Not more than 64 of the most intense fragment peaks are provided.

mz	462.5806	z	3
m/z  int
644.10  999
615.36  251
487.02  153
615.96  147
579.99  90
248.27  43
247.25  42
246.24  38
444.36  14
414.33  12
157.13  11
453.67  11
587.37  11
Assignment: VGAGEPKC(cam)PLMVK - confident
Formula: C60H104N16O17S2
Matched intensity: 88%
Backbone bonds with an ion: 6 of 12
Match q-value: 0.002
From protein: Transthyretin (TTR, O46375)
Protein positions: 23-35
Taxon: Bos taurus
Neutral mass: 1384.720 Da
Specificity: one end was not made by the enzyme
Residues the ladder does not order: G4-E5, P6-C8, P9-M11, V12-K13
Interpreted peaks:
y12(2+): 644.10
y11(2+): 615.36
y8(2+): 487.02
y10(2+): 579.99
b6-H2O(2+): 247.25
y2: 246.24
b5: 414.33
b2: 157.13
y5: 587.37

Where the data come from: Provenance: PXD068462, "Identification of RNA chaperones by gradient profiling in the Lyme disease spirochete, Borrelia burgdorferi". Species sampled: Borreliella burgdorferi. Cell lysate separated on 10-40% glycerol gradient into 20 fractions; filter-aided SDS/urea digestion with trypsin, C18 desalting; nanoAcquity BEH C18 nanoLC, LTQ Orbitrap Velos, top-10 data-dependent CID, label-free. Sample details: run type: fraction series; strain: B31-5A4; material: cell lysate; medium: BSK-II medium; extract: glycerol gradient 10-40% fraction; fraction: fraction 2. Proteolysis: trypsin. Peptides were fragmented with CID and the spectra were recorded on LTQ Orbitrap Velos. Fragment m/z values are accurate only to about 0.5.